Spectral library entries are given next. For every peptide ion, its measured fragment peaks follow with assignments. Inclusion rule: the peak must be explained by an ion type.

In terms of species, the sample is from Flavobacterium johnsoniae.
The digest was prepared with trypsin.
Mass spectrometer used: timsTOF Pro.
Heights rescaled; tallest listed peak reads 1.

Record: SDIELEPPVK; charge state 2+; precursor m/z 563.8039
203.0673 [0.03] [b(2)]
316.1499 [0.17] [b(3)]
343.2329 [0.05] [y(3)]
358.1581 [0.05] [int. DIE]
423.2230 [0.03] [int. EPPV]
440.2862 [0.96] [y(4)]
445.1898 [0.22] [b(4)]
453.7677 [0.03] [y(8)-H2O++]
540.2710 [0.04] [b(5)-H2O]
551.3209 [0.17] [y(5)-H2O]
558.2757 [0.16] [b(5)]
569.3322 [0.30] [y(5)]
682.4091 [0.74] [y(6)]
687.3225 [0.05] [b(6)]
811.4562 [1.00] [y(7)]
924.5413 [0.22] [y(8)]
Confidence: 99%

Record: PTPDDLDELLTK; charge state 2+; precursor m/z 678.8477
328.1111 [0.01] [int. PDD]
441.1975 [0.01] [int. PDDL]
474.3276 [0.01] [y(4)]
526.2097 [0.02] [b(5)]
556.2223 [0.02] [int. PDDLD]
603.3739 [0.04] [y(5)]
669.8406 [0.02] [p-H2O++]
718.4001 [0.02] [y(6)]
831.4819 [0.03] [y(7)]
946.5106 [0.05] [y(8)]
996.4518 [0.01] [b(9)]
1061.5359 [0.05] [y(9)]
1158.5892 [1.00] [y(10)]
1259.6378 [0.14] [y(11)]
1356.6879 [0.47] [p]
Confidence: 99%

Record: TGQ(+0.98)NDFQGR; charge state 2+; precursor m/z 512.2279
244.0926 [0.05] [int. Q(+0.98)N]
260.1190 [0.05] [a(3)]
270.1069 [0.04] [b(3)-H2O]
288.1194 [0.08] [b(3)]
343.1749 [0.07] [y(3)-NH3]
360.1598 [0.04] [y(6)-NH3++]
360.2007 [0.47] [y(3)]
453.1978 [0.08] [y(8)-NH3++]
490.2393 [0.08] [y(4)-NH3]
500.1676 [0.15] [b(5)-NH3]
503.2216 [0.14] [p-H2O++]
505.2024 [0.07] [int. NDFQ]
507.2647 [0.88] [y(4)]
517.1893 [0.14] [b(5)]
622.2943 [0.76] [y(5)]
719.3159 [0.10] [y(6)-NH3]
736.3361 [1.00] [y(6)]
847.3687 [0.20] [y(7)-H2O]
848.3598 [0.18] [y(7)-NH3]
865.3731 [0.25] [y(7)]
905.3754 [0.14] [y(8)-NH3]
922.3955 [0.40] [y(8)]
Confidence: 99%